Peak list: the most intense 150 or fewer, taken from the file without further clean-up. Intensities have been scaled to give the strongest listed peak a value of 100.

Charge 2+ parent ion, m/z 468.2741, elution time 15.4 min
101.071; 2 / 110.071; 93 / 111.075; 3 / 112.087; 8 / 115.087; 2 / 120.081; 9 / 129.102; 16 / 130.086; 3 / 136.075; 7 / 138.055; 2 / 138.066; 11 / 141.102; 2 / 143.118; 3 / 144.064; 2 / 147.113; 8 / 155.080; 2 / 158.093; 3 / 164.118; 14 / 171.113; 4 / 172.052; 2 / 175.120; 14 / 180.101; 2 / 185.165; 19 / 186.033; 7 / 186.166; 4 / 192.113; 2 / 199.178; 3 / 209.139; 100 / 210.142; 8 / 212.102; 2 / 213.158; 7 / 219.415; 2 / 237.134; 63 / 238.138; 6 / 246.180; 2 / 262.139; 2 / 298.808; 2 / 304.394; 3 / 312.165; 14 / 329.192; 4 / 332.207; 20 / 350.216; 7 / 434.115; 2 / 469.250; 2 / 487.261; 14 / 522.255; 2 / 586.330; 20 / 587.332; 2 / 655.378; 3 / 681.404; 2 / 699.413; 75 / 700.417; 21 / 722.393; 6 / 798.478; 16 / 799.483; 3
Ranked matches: {"HVIVGTPGR": 0.50, "HVLVGTPGR": 0.50}
Neutral mass: 934.534 Da
Peaks accounted for, assuming the first:
y1	175.120
y3	329.192
y5	487.261
y6	586.330
y7	699.413
y8	798.478
b2	237.134
b3	350.216
y1-NH3	158.093
y3-NH3	312.165
y7-H2O	681.404
b3-H2O	332.207
a2	209.139
int. PG	155.080
int. VI-CO	185.165
int. VI	213.158
immonium H	110.071
immonium R-NH3	112.087
immonium H isotope	111.075
int. VI-CO isotope	186.166
a2 isotope	210.142
b2 isotope	238.138
y6 isotope	587.332
y7 isotope	700.417
y8 isotope	799.483

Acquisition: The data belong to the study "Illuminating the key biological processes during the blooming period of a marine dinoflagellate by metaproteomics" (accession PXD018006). The biological source of the sample is Prorocentrum donghaiense. Sample conditions: material: cells (field phytoplankton); setting: coastal sea, dinoflagellate bloom area; extract: tryptic peptides, high-pH reversed-phase fraction. Proteins were subjected to digestion with trypsin. Measured on Q Exactive HF (HCD).